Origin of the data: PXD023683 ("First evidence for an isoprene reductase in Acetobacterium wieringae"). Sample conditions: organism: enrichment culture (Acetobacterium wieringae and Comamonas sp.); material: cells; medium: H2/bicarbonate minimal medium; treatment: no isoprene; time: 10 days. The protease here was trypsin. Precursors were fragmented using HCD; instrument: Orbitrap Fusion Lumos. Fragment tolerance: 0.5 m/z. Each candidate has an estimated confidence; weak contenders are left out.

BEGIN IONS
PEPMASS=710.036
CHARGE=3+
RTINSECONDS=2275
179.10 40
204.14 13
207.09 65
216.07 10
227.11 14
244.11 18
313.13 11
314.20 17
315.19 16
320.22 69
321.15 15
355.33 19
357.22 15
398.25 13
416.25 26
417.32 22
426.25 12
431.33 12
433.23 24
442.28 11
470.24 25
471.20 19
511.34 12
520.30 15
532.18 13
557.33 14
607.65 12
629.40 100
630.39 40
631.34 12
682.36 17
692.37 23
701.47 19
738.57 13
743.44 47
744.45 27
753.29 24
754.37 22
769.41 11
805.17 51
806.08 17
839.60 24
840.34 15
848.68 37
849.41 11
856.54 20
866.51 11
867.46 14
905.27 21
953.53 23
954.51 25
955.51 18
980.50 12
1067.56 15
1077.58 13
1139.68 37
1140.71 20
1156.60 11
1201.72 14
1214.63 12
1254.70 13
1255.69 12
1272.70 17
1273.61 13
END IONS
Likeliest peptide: [+43.0058]-YLLSPEKDPDALNPTNLGK [85%]
Modified residues: carbamylation on the N-terminus | Intensity explained: 52% | Backbone bonds with an ion: 12 of 18 | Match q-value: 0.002 | Neutral mass: 2127.086 Da | Order not shown by the fragments: P5-K7, P9-D10, P14-T15, N16-L17, G18-K19
Identified fragments: 204.14 is y2; 431.33 is y4; 629.40 is y6; 743.44 is y7; 856.54 is y8; 1139.68 is y11; 1254.70 is y12; 805.17 is y15++; 848.68 is y16++; 905.27 is y17++; 207.09 is b1; 320.22 is b2; 433.23 is b3; 520.30 is b4; 1201.72 is b10; 1272.70 is b11; 849.41 is b15++; 179.10 is a1; 630.39 is y6 iso1; 744.45 is y7 iso1; 1140.71 is y11 iso1; 1255.69 is y12 iso1; 1273.61 is b11 iso1